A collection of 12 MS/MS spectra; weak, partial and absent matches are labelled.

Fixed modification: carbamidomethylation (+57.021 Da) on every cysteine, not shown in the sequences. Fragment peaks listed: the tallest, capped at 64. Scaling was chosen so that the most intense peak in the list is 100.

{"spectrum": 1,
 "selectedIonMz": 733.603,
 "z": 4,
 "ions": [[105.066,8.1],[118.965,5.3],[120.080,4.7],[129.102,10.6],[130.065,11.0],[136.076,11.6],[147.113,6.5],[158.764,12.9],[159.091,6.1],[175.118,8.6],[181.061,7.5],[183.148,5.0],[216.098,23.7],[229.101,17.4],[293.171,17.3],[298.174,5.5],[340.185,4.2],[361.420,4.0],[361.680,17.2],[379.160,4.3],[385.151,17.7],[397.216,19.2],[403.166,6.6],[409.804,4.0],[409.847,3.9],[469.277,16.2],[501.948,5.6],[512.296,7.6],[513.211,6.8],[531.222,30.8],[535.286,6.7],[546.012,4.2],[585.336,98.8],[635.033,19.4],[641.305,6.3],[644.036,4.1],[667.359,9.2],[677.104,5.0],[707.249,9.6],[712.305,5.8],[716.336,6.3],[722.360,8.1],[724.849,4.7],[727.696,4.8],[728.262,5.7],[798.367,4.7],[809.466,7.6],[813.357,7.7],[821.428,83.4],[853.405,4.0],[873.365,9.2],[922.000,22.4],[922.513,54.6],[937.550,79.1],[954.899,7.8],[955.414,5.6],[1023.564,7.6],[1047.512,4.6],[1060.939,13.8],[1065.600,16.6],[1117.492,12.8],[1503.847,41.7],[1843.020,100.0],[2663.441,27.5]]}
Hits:
* SQYYSTVGGSHPHSEQYPDLLPLEAR: 0.90
Elemental formula: C130H191N35O43 | Monoisotopic mass: 2930.3835 Da | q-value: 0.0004 | Protein match: Dynamin-binding protein (DNMBP, Q6XZF7) | Taxon: Homo sapiens | Measured neutral mass: 2930.383 Da | Residues whose order the peaks leave open: S1-Q2, Y4-Q16, P18-D19, P22-A25
Peak assignments: 175.118 is y1 | 585.336 is y5 | 293.171 is y5++ | 1023.564 is y9 | 512.296 is y9++ | 216.098 is b2 | 379.160 is b3 | 873.365 is b16++ | 954.899 is b17++ | 1060.939 is b19++ | 1117.492 is b20++ | 712.305 is b6-H2O | 340.185 is internal PLE | 136.076 is imm. Y

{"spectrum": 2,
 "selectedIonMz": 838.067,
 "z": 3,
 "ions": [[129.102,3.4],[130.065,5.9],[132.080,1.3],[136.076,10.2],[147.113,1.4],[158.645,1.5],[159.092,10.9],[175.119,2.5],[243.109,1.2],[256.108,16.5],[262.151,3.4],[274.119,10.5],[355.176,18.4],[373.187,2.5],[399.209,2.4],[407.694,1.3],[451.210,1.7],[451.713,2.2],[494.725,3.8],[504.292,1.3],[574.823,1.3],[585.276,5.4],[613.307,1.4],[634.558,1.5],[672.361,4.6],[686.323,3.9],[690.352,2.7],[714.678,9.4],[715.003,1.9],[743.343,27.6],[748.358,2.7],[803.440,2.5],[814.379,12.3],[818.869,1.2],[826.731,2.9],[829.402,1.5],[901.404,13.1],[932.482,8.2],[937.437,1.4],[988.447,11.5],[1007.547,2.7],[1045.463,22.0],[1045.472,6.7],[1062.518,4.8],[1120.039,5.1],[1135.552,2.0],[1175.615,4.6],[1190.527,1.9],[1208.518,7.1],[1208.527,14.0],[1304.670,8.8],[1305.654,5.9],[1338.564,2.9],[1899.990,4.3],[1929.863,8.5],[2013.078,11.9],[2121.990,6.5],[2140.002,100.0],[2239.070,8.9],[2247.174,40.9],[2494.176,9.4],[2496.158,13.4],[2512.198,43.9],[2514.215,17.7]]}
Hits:
* WSVPLGHVDAIEYGSSAGTGEHSR: 0.99
Elemental formula: C109H162N32O37 | Monoisotopic mass: 2511.1779 Da | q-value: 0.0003 | Protein match: Rho guanine nucleotide exchange factor 10 (ARHGEF10, O15013) | Taxon: Homo sapiens | Measured neutral mass: 2511.179 Da | Residues whose order the peaks leave open: W1-S2, P4-L5, G6-V8, D9-I11, G20-E21
Peak assignments: 175.119 is y1 | 262.151 is y2 | 399.209 is y3 | 585.276 is y5 | 686.323 is y6 | 743.343 is y7 | 814.379 is y8 | 407.694 is y8++ | 901.404 is y9 | 451.210 is y9++ | 988.447 is y10 | 494.725 is y10++ | 1045.463 is y11 | 1208.527 is y12 | 818.869 is y16++ | 1929.863 is y19 | 2140.002 is y21 | 2239.070 is y22 | 1120.039 is y22++ | 274.119 is b2 | 373.187 is b3 | 1175.615 is b11 | 1304.670 is b12 | 1190.527 is y12-H2O | 2121.990 is y21-H2O | 256.108 is b2-H2O | 355.176 is b3-H2O | 2512.198 is prec | 504.292 is internal PLGHV | 136.076 is imm. Y | 159.092 is imm. W

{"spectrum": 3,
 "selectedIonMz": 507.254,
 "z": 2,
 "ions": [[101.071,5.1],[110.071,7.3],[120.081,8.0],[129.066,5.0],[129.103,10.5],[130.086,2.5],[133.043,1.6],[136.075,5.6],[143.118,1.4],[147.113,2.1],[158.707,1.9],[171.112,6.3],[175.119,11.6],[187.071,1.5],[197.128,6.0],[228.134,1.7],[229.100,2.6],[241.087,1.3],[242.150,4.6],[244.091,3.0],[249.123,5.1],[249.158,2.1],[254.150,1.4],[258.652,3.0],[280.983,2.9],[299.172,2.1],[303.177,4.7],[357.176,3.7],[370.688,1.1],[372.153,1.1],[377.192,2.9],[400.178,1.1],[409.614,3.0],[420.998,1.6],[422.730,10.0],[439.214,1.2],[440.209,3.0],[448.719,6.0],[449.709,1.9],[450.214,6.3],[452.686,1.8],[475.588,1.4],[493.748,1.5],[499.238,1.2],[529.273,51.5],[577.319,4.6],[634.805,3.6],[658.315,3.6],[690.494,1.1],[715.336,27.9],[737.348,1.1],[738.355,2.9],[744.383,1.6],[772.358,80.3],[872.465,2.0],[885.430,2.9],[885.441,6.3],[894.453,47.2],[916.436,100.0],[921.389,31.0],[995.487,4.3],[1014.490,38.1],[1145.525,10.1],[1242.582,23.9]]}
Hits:
* GALGGEPEQR: 0.99
Elemental formula: C41H68N14O16 | Monoisotopic mass: 1012.4938 Da | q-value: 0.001 | Protein match: Ankyrin repeat domain-containing protein SOWAHC (SOWAHC, Q53LP3) | Taxon: Homo sapiens | Measured neutral mass: 1012.493 Da | Residues whose order the peaks leave open: G1-A2, P7-E8
Peak assignments: 175.119 is y1 | 303.177 is y2 | 529.273 is y4 | 658.315 is y5 | 715.336 is y6 | 772.358 is y7 | 885.441 is y8 | 129.066 is b2 | 242.150 is b3 | 299.172 is b4 | 101.071 is a2 | 228.134 is internal LGG | 244.091 is internal GGE | 357.176 is internal LGGE

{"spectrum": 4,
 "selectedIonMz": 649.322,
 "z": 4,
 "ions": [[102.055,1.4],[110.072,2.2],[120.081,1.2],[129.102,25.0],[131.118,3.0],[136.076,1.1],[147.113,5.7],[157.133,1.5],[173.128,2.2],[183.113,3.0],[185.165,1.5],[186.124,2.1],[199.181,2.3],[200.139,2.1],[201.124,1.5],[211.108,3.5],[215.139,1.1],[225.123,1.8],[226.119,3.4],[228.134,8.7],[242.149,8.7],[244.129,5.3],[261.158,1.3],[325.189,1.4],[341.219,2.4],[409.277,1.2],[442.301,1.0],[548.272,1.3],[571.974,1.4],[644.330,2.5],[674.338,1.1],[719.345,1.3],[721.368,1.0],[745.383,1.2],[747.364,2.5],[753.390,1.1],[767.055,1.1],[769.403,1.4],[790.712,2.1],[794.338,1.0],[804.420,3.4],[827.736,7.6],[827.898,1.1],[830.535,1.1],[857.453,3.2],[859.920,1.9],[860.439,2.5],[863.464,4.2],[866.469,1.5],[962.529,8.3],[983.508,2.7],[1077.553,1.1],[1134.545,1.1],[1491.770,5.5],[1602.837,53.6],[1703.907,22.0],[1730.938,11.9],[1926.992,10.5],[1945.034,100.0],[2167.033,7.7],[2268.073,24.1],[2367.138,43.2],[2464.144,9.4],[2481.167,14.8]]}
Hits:
* LNVTEQEKIDKLM[Oxidation]IEMDGTENK: 0.85
Elemental formula: C108H184N28O41S2 | Monoisotopic mass: 2593.2615 Da | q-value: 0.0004 | Protein match: Alpha-enolase (ENO1, P06733) | Taxon: Homo sapiens | Measured neutral mass: 2593.259 Da | Residues whose order the peaks leave open: E5-E15, M16-D17, G18-E20
Peak assignments: 147.113 is y1 | 261.158 is y2 | 548.272 is y5 | 794.338 is y7 | 2167.033 is y18 | 2268.073 is y19 | 1134.545 is y19++ | 2367.138 is y20 | 2481.167 is y21 | 827.736 is y21+++ | 228.134 is b2 | 129.102 is y1-H2O | 244.129 is y2-NH3 | 2464.144 is y21-NH3 | 211.108 is b2-NH3 | 200.139 is a2 | 102.055 is imm. E

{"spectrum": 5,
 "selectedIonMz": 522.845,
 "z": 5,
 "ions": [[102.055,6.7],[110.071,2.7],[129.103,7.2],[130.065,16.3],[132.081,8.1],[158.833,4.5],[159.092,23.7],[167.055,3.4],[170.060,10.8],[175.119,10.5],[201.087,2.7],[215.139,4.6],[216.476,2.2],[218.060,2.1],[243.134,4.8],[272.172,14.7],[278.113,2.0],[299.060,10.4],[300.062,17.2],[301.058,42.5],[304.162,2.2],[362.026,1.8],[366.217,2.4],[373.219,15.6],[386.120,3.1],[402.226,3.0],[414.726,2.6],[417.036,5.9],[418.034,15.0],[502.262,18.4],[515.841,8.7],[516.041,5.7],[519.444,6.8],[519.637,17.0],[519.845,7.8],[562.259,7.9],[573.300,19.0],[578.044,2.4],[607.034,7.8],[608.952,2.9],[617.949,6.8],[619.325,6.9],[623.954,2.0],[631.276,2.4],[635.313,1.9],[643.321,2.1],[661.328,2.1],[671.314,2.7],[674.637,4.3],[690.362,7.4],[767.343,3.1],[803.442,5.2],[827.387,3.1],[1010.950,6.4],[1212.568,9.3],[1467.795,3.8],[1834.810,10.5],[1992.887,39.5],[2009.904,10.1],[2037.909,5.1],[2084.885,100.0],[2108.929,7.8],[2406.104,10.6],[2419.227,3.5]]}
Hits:
* WDETPKTERDTPGHGSGWAETPR: 0.90
Elemental formula: C112H164N34O39 | Monoisotopic mass: 2609.1895 Da | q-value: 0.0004 | Protein match: Splicing factor 3B subunit 1 (SF3B1, O75533) | Taxon: Homo sapiens | Measured neutral mass: 2609.189 Da | Residues whose order the peaks leave open: D2-P5, K6-G17
Peak assignments: 175.119 is y1 | 272.172 is y2 | 373.219 is y3 | 502.262 is y4 | 573.300 is y5 | 661.328 is y18+++ | 1212.568 is y22++ | 617.949 is b17+++ | 2037.909 is b18 | 2108.929 is b19 | 2406.104 is y22-H2O | 671.314 is b11-H2O++ | 1834.810 is b17-NH3 | 1010.950 is b18-NH3++ | 2009.904 is a18 | 519.444 is prec-NH3^5 | 102.055 is imm. E | 110.071 is imm. H | 159.092 is imm. W

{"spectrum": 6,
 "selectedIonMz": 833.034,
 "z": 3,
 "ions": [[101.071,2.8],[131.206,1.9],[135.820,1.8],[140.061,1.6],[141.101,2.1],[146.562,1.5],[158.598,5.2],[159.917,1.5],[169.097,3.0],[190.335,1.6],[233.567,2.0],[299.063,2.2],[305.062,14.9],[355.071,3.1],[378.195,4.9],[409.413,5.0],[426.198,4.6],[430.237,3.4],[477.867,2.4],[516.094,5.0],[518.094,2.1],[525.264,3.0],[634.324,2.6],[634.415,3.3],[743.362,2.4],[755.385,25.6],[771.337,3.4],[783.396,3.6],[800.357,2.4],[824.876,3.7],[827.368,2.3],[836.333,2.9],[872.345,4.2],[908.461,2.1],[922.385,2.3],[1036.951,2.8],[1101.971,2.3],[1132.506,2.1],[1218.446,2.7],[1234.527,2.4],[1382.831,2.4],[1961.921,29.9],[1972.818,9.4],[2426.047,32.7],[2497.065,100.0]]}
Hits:
* APQEVEEDDGRSGAGEDPPMPASR: 0.90
Elemental formula: C100H157N31O42S | Monoisotopic mass: 2496.0823 Da | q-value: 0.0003 | Protein match: Transforming acidic coiled-coil-containing protein 3 (TACC3, Q9Y6A5) | Taxon: Homo sapiens | Measured neutral mass: 2496.080 Da | Residues whose order the peaks leave open: Q3-E4, E7-D8, D9-D17, P18-M20, P21-R24
Peak assignments: 430.237 is y4 | 755.385 is y7 | 378.195 is y7++ | 800.357 is y16++ | 922.385 is y18++ | 1972.818 is y19 | 2426.047 is y23 | 169.097 is b2 | 426.198 is b4 | 525.264 is b5 | 141.101 is a2 | 2497.065 is prec | 101.071 is imm. Q

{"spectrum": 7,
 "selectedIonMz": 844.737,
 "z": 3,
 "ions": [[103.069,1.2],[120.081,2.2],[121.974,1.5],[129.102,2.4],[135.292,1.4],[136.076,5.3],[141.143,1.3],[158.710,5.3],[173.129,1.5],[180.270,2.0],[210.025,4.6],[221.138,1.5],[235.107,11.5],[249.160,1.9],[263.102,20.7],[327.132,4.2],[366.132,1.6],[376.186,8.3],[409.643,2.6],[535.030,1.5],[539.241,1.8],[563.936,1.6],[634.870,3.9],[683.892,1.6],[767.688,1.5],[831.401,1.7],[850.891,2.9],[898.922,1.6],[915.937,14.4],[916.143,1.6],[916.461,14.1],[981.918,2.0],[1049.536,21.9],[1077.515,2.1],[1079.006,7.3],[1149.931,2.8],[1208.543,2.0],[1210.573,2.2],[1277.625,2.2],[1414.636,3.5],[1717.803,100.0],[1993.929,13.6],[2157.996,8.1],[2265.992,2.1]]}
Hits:
* DFIYYLPDNNPMTSSLEQEKK: 0.90
Elemental formula: C113H170N26O38S | Monoisotopic mass: 2531.1890 Da | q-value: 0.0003 | Protein match: Transcription factor TFIIIB component B'' homolog (BDP1, A6H8Y1) | Taxon: Homo sapiens | Measured neutral mass: 2531.189 Da | Residues whose order the peaks leave open: D1-F2, P7-N10, P11-M12, T13-K21
Peak assignments: 1049.536 is y9 | 1277.625 is y11 | 1717.803 is y15 | 915.937 is y16++ | 1993.929 is y17 | 1079.006 is y18++ | 263.102 is b2 | 376.186 is b3 | 539.241 is b4 | 129.102 is y1-H2O | 850.891 is y15-NH3++ | 235.107 is a2 | 327.132 is internal YY | 120.081 is imm. F | 136.076 is imm. Y

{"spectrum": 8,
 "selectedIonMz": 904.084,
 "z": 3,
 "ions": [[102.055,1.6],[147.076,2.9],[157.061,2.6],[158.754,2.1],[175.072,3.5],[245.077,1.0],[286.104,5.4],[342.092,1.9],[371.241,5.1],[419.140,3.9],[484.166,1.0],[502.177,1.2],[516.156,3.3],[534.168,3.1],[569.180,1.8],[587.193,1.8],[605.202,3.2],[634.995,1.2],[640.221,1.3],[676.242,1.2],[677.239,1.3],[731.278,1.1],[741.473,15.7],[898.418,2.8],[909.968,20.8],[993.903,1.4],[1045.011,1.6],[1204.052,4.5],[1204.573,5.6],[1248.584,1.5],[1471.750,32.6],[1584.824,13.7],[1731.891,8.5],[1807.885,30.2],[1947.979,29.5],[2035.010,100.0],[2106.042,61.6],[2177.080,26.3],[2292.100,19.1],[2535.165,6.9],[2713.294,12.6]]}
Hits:
* SSEDDAASESFLPSEGASSDPVTLRR: 0.90
Elemental formula: C111H176N32O47 | Monoisotopic mass: 2709.2366 Da | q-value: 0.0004 | Protein match: E3 ubiquitin-protein ligase AMFR (AMFR, Q9UKV5) | Taxon: Homo sapiens | Measured neutral mass: 2709.230 Da | Residues whose order the peaks leave open: P13-D20, P21-R26
Peak assignments: 741.473 is y6 | 371.241 is y6++ | 1471.750 is y14 | 1584.824 is y15 | 1731.891 is y16 | 909.968 is y17++ | 1947.979 is y18 | 2035.010 is y19 | 2106.042 is y20 | 2177.080 is y21 | 2292.100 is y22 | 1204.052 is y23++ | 175.072 is b2 | 419.140 is b4 | 534.168 is b5 | 605.202 is b6 | 676.242 is b7 | 1045.011 is y20-NH3++ | 157.061 is b2-H2O | 286.104 is b3-H2O | 516.156 is b5-H2O | 587.193 is b6-H2O | 147.076 is a2 | 898.418 is prec-NH3+++ | 245.077 is internal ED | 102.055 is imm. E

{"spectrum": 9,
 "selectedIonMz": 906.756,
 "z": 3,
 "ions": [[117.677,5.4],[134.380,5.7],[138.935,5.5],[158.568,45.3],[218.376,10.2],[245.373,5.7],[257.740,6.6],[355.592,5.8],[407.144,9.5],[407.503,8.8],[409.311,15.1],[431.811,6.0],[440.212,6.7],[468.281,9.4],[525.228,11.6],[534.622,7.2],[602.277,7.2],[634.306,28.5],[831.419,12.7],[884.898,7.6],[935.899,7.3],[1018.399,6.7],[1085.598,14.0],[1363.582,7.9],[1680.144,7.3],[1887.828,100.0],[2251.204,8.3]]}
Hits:
* SEFPSGLIPPSNEPATEHPEPQQET: 0.60
Measured neutral mass: 2717.246 Da
Peak assignments: 602.277 is y5 | 1887.828 is y17 | 831.419 is b8 | 935.899 is y17-NH3++ | 468.281 is internal PSGLI | 525.228 is internal PPSNE

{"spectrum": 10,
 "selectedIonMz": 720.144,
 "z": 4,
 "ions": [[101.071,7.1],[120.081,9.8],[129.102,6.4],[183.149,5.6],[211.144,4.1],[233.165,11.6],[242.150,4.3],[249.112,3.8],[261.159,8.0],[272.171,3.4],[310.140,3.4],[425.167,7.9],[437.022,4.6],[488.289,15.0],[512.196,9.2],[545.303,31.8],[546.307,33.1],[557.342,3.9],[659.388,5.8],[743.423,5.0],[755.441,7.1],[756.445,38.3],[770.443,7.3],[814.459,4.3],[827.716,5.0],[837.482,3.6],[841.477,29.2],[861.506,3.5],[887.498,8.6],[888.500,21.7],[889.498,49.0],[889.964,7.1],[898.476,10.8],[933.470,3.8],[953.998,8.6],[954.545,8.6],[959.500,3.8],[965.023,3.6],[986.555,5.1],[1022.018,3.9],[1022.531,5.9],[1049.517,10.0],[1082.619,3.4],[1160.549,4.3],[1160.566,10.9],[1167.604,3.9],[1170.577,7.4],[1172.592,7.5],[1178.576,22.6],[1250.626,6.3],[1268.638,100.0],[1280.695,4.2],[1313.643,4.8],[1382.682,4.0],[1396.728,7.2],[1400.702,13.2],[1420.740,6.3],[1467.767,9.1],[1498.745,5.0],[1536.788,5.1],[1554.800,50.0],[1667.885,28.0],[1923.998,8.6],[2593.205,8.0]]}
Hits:
* KVSGLDGIAIQQISAGTSHSLAWTALPR: 0.90
Elemental formula: C127H209N37O39 | Monoisotopic mass: 2876.5508 Da | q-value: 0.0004 | Protein match: Probable E3 ubiquitin-protein ligase HERC1 (HERC1, Q15751) | Taxon: Homo sapiens | Measured neutral mass: 2876.547 Da | Residues whose order the peaks leave open: K1-I8, G16-L21, T24-L26, P27-R28
Peak assignments: 272.171 is y2 | 557.342 is y5 | 743.423 is y6 | 814.459 is y7 | 1396.728 is y13 | 1467.767 is y14 | 1554.800 is y15 | 1667.885 is y16 | 898.476 is y17++ | 1923.998 is y18 | 770.443 is b8 | 841.477 is b9 | 1082.619 is b11 | 1536.788 is y15-H2O | 889.964 is y17-NH3++ | 953.998 is y18-NH3++ | 211.144 is b2-NH3 | 242.150 is internal GIA | 101.071 is imm. Q

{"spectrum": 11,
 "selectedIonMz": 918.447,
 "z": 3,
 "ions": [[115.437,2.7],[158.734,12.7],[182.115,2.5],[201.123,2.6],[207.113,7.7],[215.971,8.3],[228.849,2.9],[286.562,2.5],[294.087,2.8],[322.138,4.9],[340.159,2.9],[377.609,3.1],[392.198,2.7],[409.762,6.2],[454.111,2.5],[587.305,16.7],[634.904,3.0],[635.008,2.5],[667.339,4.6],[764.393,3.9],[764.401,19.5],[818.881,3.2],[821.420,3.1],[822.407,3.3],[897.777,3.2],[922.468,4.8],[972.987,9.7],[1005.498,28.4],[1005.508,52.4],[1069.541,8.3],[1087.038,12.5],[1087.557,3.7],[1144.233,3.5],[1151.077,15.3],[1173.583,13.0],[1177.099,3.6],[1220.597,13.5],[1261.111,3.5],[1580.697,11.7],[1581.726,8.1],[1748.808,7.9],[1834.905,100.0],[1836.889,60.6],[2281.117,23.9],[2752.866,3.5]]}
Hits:
* SFSMQDLTTIRGDGAPAPSGPPPPGSGR: 0.90
Elemental formula: C117H185N35O40S | Monoisotopic mass: 2752.3239 Da | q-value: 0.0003 | Protein match: Receptor expression-enhancing protein 1 (REEP1, Q9H902) | Taxon: Homo sapiens | Measured neutral mass: 2752.319 Da | Residues whose order the peaks leave open: S1-S3, D6-L7, T9-A15, P16-A17, P18-S19, P24-R28
Peak assignments: 667.339 is y7 | 764.401 is y8 | 821.420 is y9 | 1005.508 is y11 | 1173.583 is y13 | 587.305 is y13++ | 922.468 is y20++ | 972.987 is y21++ | 1087.038 is y23++ | 1151.077 is y24++ | 322.138 is b3 | 1580.697 is b15 | 1748.808 is b17 | 2281.117 is b23 | 207.113 is a2

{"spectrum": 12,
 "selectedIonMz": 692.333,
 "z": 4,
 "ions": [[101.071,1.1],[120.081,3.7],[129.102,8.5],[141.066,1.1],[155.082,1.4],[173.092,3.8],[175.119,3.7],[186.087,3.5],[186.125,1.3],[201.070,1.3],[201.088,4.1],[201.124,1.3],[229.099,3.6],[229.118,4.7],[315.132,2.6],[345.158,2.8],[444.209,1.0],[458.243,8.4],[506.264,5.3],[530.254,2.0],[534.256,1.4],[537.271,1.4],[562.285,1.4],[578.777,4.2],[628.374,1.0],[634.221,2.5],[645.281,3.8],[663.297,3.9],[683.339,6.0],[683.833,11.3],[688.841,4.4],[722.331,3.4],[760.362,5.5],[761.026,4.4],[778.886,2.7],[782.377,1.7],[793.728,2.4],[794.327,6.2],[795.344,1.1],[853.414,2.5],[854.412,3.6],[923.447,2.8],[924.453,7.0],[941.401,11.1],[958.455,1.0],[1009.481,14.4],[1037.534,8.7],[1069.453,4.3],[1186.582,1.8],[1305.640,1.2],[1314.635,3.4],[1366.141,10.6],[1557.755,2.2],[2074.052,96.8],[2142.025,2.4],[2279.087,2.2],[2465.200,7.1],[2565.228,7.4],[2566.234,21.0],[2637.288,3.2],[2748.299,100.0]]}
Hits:
* EATSVHDLNDKLENEIANKDSMHR: 0.99
Elemental formula: C113H184N36O43S | Monoisotopic mass: 2765.3039 Da | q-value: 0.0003 | Protein match: Liprin-alpha-1 (PPFIA1, Q13136) | Taxon: Homo sapiens | Measured neutral mass: 2765.303 Da | Residues whose order the peaks leave open: S4-V5, D7-L8, N9-D10, N14-I16, N18-K19, S21-H23
Peak assignments: 175.119 is y1 | 530.254 is y4 | 645.281 is y5 | 444.209 is y7++ | 958.455 is y8 | 1314.635 is y11 | 722.331 is y12++ | 778.886 is y13++ | 562.285 is y14+++ | 2142.025 is y18 | 2279.087 is y19 | 760.362 is y19+++ | 2465.200 is y21 | 2566.234 is y22 | 2637.288 is y23 | 201.088 is b2 | 853.414 is b8 | 1305.640 is b12-H2O | 173.092 is a2

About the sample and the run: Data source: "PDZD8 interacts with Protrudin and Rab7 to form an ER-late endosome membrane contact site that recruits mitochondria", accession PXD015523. Taxonomy: Homo sapiens. Digestion of the proteins employed trypsin. MS instrument: Q Exactive Plus. Fragment m/z values are singly charged equivalents where a charge could be assigned, and as recorded otherwise.